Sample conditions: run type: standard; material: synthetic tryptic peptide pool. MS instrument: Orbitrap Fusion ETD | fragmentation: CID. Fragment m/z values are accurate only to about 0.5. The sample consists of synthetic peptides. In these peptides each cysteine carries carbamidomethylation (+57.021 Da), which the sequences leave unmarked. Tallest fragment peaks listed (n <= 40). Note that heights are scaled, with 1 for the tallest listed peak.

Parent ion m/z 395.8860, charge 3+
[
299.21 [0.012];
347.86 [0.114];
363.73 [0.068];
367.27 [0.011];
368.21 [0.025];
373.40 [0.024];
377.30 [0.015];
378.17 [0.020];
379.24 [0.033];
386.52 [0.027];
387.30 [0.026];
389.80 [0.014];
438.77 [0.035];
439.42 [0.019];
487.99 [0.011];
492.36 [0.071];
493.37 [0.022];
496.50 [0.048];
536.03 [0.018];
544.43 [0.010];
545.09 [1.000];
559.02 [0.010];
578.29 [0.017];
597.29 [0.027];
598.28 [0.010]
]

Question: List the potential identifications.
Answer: PPDRIDIFGR (99%)

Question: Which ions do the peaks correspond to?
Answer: {"347.86": "b6++", "379.24": "y3", "438.77": "y7++", "492.36": "y4", "493.37": "y4 iso1", "496.50": "y8++", "545.09": "y9++"}